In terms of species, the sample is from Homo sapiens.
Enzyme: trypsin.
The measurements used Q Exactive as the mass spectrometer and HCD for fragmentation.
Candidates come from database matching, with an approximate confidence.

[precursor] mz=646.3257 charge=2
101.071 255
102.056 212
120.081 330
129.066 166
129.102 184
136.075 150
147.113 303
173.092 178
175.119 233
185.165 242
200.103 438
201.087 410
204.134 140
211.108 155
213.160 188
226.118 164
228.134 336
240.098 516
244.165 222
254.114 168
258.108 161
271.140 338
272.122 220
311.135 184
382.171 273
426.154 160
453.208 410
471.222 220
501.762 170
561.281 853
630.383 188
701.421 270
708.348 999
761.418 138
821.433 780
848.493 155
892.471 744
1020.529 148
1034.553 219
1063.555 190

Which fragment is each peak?
175.119 = y1 +R, 561.281 = y5, 708.348 = y6 +F, 821.433 = y7 +I, 892.471 = y8 +A, 1020.529 = y9 +Q, 201.087 = b2 +EA, 272.122 = b3 +A, 471.222 = b5 +QA, 501.762 = y9-H2O²⁺, 254.114 = b3-H2O, 382.171 = b4-H2O, 453.208 = b5-H2O, 102.056 = a1, 173.092 = a2, 200.103 = AQ internal, 271.140 = AAQ internal, 101.071 = Q immonium, 120.081 = F immonium

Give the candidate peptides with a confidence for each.
EAAQAIFPSMAR
Certainty: firm

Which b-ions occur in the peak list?
b2, b3 and b5.

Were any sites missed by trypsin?
Missed cleavages: none.